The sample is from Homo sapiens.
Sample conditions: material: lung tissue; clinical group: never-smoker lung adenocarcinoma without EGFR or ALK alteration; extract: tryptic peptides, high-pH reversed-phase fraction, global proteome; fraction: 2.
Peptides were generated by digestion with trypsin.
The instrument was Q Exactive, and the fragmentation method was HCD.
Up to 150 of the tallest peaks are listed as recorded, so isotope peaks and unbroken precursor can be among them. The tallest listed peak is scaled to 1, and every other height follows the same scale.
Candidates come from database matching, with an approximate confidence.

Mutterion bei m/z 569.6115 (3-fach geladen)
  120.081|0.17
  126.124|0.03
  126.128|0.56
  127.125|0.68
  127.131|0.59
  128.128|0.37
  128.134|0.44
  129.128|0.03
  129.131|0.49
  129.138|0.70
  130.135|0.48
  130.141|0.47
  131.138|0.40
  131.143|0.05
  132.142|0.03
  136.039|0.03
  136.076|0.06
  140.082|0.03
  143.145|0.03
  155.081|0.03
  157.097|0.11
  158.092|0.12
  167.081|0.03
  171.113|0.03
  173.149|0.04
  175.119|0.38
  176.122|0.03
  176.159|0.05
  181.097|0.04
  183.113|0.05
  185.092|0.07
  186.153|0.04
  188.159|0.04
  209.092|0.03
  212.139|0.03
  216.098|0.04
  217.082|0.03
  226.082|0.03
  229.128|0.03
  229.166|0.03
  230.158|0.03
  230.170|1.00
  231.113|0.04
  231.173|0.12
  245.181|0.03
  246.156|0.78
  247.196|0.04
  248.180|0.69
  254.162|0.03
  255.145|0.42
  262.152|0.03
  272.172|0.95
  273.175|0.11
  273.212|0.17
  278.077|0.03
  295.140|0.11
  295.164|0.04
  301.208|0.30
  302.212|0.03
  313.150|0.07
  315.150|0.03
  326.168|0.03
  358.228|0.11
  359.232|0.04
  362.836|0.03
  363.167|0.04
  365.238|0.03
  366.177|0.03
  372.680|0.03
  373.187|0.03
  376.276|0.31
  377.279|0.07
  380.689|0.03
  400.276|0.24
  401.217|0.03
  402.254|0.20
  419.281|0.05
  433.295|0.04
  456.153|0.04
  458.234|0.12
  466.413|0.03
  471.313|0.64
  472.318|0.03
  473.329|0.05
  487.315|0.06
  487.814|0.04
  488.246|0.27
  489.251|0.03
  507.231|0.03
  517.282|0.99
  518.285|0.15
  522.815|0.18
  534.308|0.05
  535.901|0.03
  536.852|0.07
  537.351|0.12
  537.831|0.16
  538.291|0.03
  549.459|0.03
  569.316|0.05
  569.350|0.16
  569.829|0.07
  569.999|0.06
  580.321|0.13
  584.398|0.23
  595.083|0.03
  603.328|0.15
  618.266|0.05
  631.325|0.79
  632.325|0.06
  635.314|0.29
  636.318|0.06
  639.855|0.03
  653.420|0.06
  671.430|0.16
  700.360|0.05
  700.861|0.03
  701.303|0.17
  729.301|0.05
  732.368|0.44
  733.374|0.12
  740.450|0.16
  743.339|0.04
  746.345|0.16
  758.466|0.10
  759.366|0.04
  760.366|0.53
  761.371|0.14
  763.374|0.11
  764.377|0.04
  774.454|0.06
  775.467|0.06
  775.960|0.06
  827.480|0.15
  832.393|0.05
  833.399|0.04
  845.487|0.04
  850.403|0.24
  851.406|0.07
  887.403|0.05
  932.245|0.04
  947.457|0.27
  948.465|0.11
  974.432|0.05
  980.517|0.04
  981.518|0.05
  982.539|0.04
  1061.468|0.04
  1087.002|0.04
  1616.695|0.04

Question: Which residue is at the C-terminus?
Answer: The residue is arginine (R).

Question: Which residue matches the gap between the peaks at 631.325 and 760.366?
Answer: Measured gap 129.041 versus residue mass 129.043: a match to glutamate (E).

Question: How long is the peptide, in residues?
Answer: 13 residues long.

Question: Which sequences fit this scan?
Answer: [+229.1629]-ATDNEPSQFSEPR (prob. 0.99)

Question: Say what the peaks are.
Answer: y1 at 175.119 | y2 at 272.172 | y3 at 401.217 | y4 at 488.246 | y5 at 635.314 | y6 at 763.374 | y7 at 850.403 | y8 at 947.457 | b1 at 301.208 | b2 at 402.254 | b3 at 517.282 | b4 at 631.325 | b5 at 760.366 | y1-NH3 at 158.092 | y2-H2O at 254.162 | y2-NH3 at 255.145 | y6-NH3 at 746.345 | y6-H2O^2 at 373.187 | y7-H2O at 832.393 | b5-NH3 at 743.339 | a1 at 273.212 | a4 at 603.328 | a5 at 732.368 | internal-PS-CO at 157.097 | internal-PS-H2O at 167.081 | internal-PS at 185.092 | internal-SQ at 216.098 | internal-TD at 217.082 | internal-PSQ-H2O at 295.140 | internal-PSQ at 313.150 | internal-SQF at 363.167 | immonium F at 120.081 | cleaved tag at 230.170 | tag reporter at 126.124 | tag reporter at 126.128 | tag reporter at 127.125 | tag reporter at 127.131 | tag reporter at 128.128 | tag reporter at 128.134 | tag reporter at 129.128 | tag reporter at 129.131 | tag reporter at 129.138 | tag reporter at 130.135 | tag reporter at 130.141 | tag reporter at 131.138 | tag reporter at 131.143 | tag reporter iso1 at 132.142 | y1 iso1 at 176.122 | cleaved tag iso1 at 231.173 | y2 iso1 at 273.175 | b1 iso1 at 302.212 | y4 iso1 at 489.251 | b3 iso1 at 518.285 | b4 iso1 at 632.325 | y5 iso1 at 636.318 | a5 iso1 at 733.374 | b5 iso1 at 761.371 | y6 iso1 at 764.377 | y7-H2O iso1 at 833.399 | y7 iso1 at 851.406 | y8 iso1 at 948.465